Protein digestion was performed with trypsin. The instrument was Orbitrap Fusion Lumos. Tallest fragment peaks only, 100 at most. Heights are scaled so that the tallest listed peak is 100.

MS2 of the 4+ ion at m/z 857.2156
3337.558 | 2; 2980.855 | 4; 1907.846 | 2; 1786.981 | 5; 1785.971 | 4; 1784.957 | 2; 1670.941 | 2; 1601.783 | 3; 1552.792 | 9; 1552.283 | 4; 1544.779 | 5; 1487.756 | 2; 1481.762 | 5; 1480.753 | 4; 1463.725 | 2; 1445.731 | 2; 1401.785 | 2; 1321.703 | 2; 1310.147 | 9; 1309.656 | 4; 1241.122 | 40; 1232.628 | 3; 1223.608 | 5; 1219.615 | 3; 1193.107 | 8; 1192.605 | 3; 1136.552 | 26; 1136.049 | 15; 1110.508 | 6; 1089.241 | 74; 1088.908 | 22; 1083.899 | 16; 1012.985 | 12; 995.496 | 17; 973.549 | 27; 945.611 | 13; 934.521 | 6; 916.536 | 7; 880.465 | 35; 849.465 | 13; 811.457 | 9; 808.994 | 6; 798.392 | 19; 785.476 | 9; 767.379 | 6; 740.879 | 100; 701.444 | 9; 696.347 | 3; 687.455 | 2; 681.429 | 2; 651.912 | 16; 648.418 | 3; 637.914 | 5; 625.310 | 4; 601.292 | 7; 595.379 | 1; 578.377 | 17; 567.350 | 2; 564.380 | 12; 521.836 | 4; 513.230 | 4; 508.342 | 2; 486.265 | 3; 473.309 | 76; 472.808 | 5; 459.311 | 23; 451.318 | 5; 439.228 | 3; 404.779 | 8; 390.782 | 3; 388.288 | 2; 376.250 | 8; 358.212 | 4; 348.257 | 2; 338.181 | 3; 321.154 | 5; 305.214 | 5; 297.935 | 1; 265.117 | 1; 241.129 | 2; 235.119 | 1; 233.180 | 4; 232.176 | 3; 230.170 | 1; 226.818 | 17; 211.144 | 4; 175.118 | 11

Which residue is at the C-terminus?
Arginine (R).

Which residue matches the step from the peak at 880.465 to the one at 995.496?
gap=115.031; residue=aspartate (D); residue mass=115.027

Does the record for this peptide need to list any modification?
Yes, specifically a TMTpro tag on the N-terminus and a TMTpro tag on K2.

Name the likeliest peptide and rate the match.
(+304.21)-AK(+304.21)HPLFVTNVDDTRLDDIAAWTYR
Chance of being right: 99%

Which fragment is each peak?
- y1, 175.12
- int. PL, 211.14
- int. HP, 235.12
- int. TY, 265.12
- intact tag, 305.21
- y2-NH3, 321.15
- y2, 338.18
- a1, 348.26
- int. PLF, 358.21
- b1, 376.25
- b2(2+), 404.78
- y3, 439.23
- b3(2+), 473.31
- int. DTRL, 486.27
- b4(2+), 521.84
- b5(2+), 578.38
- y4, 625.31
- b6(2+), 651.91
- y5, 696.35
- b7(2+), 701.44
- y12(2+), 740.88
- y6, 767.38
- y13(2+), 798.39
- b9(2+), 808.99
- b17(3+), 849.47
- y7, 880.47
- b20(3+), 934.52
- b3, 945.61
- b12(2+), 973.55
- y8, 995.50
- y17(2+), 1012.99
- y9, 1110.51
- y19(2+), 1136.05
- y19(2+)+i, 1136.55
- y20(2+), 1192.61
- y10, 1223.61
- y21(2+), 1241.12
- y22(2+), 1309.66
- y22(2+)+i, 1310.15
- y12-NH3, 1463.73
- y12, 1480.75
- y12+i, 1481.76

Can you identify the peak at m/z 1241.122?
Ion y21(2+) is the peak at m/z 1241.122: the last 21 residues (PLFVTNVDDTRLDDIAAWTYR), charge 2+.

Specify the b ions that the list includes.
b1, b2, b3, b4, b5, b6, b7, b9, b12, b17 and b20.